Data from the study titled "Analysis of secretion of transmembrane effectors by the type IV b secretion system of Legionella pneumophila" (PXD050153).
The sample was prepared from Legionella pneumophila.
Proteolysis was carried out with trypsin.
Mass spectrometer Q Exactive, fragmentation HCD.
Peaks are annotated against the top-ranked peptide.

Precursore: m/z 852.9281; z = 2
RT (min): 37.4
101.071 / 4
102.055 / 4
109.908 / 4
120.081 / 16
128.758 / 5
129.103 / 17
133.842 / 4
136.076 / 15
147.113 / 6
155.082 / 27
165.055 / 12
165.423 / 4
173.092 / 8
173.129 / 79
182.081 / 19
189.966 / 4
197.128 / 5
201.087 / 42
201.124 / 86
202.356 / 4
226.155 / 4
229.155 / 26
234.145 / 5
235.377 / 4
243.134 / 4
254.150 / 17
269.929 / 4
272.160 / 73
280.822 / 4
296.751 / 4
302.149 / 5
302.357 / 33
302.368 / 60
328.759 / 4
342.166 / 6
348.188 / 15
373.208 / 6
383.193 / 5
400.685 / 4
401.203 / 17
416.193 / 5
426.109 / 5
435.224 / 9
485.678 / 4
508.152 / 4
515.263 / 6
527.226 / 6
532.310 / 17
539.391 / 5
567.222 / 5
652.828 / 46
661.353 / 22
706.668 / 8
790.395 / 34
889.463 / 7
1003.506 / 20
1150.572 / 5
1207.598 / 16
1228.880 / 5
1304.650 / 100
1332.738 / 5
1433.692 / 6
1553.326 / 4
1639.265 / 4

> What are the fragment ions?
y1 = 147.113; y2 = 234.145; y3 = 348.188; y5 = 532.310; y6 = 661.353; y7 = 790.395; y8 = 889.463; y9 = 1003.506; y10 = 1150.572; y11 = 1207.598; y12 = 1304.650; y12++ = 652.828; y13 = 1433.692; b2 = 201.124; b3 = 272.160; b4 = 401.203; y1-H2O = 129.103; b3-H2O = 254.150; b4-H2O = 383.193; a2 = 173.129; a4 = 373.208; internal PG = 155.082; internal AE-CO = 173.092; internal AE = 201.087; internal PGF = 302.149; internal PGFN = 416.193; internal PGFNV = 515.263; imm E = 102.055; imm F = 120.081

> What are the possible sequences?
  SIAEPGFNVQ[+0.9840]EALNSK, very high

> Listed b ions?
b2, b3 and b4.

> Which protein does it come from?
NADH-quinone oxidoreductase (JBJ86_04390, A0AAN5PEI8), residues 533 to 548 (not unique: other genes encoding it, 1).